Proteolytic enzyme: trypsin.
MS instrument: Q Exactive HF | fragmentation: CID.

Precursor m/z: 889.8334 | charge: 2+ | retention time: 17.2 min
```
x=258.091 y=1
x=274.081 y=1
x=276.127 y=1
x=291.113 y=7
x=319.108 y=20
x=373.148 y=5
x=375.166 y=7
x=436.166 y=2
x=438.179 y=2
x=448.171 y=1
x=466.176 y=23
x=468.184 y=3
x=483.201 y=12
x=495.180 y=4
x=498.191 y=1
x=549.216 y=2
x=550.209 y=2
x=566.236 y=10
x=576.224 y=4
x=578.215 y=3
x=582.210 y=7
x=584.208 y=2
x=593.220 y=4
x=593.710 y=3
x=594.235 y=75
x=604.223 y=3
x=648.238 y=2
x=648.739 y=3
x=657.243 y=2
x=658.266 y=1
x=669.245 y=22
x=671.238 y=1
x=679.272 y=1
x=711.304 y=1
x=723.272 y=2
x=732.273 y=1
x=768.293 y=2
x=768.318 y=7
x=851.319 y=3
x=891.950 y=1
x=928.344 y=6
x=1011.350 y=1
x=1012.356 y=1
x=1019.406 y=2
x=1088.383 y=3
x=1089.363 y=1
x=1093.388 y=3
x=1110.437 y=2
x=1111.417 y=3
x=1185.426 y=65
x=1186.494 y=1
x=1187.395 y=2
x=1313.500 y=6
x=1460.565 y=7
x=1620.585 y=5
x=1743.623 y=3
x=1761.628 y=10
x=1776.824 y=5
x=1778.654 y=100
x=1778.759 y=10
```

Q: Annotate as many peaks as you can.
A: precursor+ 1778.654; b4+ 594.235; y9+ 1185.426; b3+ 466.176; y5+ 669.245; b2+ 319.108; a4+ 566.236; y6+ 768.318; y11+ 1460.565; a2+ 291.113; y4+ 582.210; y7+ 928.344; y10+ 1313.500; y12+ 1620.585; y9++ 593.220; b4-H2O+ 576.224; y3+ 495.180; y10-NH3++ 648.739; internal PC(cam)C(cam)VS 604.223; y8+ 1088.383; b6+ 851.319; b8-NH3+ 1093.388; y9-H2O++ 584.208; internal C(cam)FQ 436.166; y10-H2O++ 648.238; y10++ 657.243; a3+ 438.179; b3-H2O+ 448.171; b7+ iso1 1012.356; internal PC(cam) 258.091; b7+ 1011.350

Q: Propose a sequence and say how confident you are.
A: (cam)-TC(cam)FQPC(cam)C(cam)VSSC(cam)C(cam)R (fairly confident)

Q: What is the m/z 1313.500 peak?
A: You are looking at y10+ at m/z 1313.500, which corresponds to the last 10 residues (QPCCVSSCCR), charge 1+.

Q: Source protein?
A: Keratin associated protein 9-21 (Krtap9-21, A2A4M2), residues 59 to 71 (other genes whose proteins hold it: 3).

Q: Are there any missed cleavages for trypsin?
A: It has none.

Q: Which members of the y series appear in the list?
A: y3, y4, y5, y6, y7, y8, y9, y10, y11 and y12.